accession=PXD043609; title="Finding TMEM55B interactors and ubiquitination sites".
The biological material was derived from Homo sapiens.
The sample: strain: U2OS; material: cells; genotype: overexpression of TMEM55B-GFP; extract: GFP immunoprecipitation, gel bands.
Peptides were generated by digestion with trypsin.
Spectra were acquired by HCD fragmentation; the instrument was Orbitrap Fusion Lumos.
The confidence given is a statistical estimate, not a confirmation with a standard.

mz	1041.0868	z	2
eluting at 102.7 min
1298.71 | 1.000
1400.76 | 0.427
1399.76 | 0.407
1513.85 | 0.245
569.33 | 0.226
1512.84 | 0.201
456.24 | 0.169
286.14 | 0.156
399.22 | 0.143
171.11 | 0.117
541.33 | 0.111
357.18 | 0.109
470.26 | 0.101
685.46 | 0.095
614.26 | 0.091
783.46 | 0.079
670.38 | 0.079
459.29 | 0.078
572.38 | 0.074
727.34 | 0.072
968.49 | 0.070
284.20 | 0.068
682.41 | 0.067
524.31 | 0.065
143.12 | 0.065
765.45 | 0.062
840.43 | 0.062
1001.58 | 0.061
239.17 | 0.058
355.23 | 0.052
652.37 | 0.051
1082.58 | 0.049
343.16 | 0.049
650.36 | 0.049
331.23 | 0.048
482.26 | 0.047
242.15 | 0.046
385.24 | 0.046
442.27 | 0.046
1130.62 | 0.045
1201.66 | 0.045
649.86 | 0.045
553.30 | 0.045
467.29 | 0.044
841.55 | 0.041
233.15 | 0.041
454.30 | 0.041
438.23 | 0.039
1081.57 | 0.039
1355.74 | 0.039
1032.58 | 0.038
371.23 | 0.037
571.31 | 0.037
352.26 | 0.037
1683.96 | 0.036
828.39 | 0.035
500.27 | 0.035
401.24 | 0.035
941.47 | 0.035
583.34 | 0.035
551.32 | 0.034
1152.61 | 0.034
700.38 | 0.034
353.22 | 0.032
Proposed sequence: AVLDGLLTPAEC(+57.02)GVLLQLAK (99%)
Precursor mass error: -0.6 ppm
Explained intensity: 77%
Protein: Prolyl 3-hydroxylase 3 (P3H3, Q8IVL6)
Location: 467-486
Organism: Homo sapiens
Assigned peaks: 143.12 (a2+) | 171.11 (b2+) | 242.15 (internal LQ) | 284.20 (b3+) | 286.14 (internal LDG) | 331.23 (y3+) | 355.23 (internal LLQ) | 371.23 (a4+) | 385.24 (internal GLLT) | 399.22 (b4+) | 438.23 (b5-H2O+) | 442.27 (y4-NH3+) | 454.30 (internal VLLQ) | 456.24 (b5+) | 459.29 (y4+) | 541.33 (a6+) | 551.32 (b6-H2O+) | 569.33 (b6+) | 572.38 (y5+) | 614.26 (internal PAEC(+57.02)GV) | 649.86 (y12++) | 650.36 (y12++ 13C) | 682.41 (b7+) | 685.46 (y6+) | 700.38 (y13++) | 765.45 (b8-H2O+) | 783.46 (b8+) | 841.55 (y8+) | 1001.58 (y9+) | 1130.62 (y10+) | 1201.66 (y11+) | 1298.71 (y12+) | 1399.76 (y13+) | 1400.76 (y13+ 13C) | 1512.84 (y14+) | 1513.85 (y14+ 13C)